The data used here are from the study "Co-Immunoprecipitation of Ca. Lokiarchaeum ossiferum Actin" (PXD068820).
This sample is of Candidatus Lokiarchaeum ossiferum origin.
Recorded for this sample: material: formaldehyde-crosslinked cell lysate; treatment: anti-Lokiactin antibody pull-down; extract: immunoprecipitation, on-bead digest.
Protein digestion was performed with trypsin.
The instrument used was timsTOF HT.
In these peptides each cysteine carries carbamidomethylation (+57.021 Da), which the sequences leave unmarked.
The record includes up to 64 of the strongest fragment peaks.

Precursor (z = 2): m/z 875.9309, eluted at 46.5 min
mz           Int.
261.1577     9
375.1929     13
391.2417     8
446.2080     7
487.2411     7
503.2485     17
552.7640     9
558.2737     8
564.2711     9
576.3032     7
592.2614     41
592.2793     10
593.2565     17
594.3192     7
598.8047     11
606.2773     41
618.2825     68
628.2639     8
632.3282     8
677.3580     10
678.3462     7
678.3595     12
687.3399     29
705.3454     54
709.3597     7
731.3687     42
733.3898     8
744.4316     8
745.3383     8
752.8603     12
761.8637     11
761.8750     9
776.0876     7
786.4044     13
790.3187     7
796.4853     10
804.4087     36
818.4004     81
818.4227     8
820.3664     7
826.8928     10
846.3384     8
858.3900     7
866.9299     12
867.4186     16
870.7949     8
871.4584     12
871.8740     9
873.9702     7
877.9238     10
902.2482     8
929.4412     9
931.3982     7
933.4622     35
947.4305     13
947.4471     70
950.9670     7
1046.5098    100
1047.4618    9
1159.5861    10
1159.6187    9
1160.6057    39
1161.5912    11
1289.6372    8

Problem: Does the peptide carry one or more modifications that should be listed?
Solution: No, none to report.

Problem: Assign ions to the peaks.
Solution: y2 +NK at 261.1577, y3 +N at 375.1929, y4 +Q at 503.2485, y5 +D at 618.2825, y6 +I at 731.3687, y7 +S at 818.4004, y8 +E at 947.4471, y9 +V at 1046.5098, y10 +I at 1159.5861, y13++ +SFE at 761.8750, b5 at 592.2614, b6 +I at 705.3454, b7 +V at 804.4087, b8 +E at 933.4622, y8-H2O at 929.4412, y12-H2O++ at 709.3597, y13-H2O++ at 752.8603, b6-H2O at 687.3399, b7-H2O at 786.4044, precursor-H2O++ at 866.9299, precursor-NH3++ at 867.4186

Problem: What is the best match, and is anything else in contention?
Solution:
#1 VESFEIVESIDQNNK | 0.99

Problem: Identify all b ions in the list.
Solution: b5, b6, b7 and b8.